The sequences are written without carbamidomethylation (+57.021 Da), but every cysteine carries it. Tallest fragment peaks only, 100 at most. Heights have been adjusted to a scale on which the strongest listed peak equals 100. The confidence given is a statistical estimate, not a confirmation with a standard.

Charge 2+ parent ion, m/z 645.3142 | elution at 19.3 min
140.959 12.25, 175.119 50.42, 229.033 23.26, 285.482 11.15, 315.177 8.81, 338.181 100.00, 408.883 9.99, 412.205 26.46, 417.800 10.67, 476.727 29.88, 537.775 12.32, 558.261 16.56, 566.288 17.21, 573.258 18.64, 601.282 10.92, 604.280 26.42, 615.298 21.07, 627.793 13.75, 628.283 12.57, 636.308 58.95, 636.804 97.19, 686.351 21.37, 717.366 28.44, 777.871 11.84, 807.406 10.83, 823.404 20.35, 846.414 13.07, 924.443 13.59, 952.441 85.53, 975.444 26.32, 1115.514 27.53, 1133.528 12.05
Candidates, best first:
1. ASREEIHEYR (prob. 99%)
Formula: C54H84N18O19; Precursor mass error: -1.7 ppm; Bonds covered: 8 of 9; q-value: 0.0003; Observed mass: 1288.614 Da; Order taken from the database: A1-S2
Assigned peaks: 175.119 is y_1, 315.177 is b_3, 338.181 is y_2, 412.205 is b_7^2+, 476.727 is b_8^2+, 558.261 is b_9^2+, 566.288 is y_8^2+, 573.258 is b_5, 601.282 is y_9-NH3^2+, 604.280 is y_4, 636.308 is parent-H2O^2+, 636.804 is parent-NH3^2+, 686.351 is b_6, 717.366 is y_5, 823.404 is b_7, 846.414 is y_6, 952.441 is b_8, 975.444 is y_7, 1115.514 is b_9

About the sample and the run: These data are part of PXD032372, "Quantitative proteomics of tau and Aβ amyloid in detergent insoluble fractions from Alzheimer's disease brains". Sample species: Homo sapiens. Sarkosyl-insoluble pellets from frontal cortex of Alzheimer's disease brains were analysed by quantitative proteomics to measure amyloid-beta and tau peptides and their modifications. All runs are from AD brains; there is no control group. The digesting enzyme was trypsin. Setup: Orbitrap Eclipse, HCD.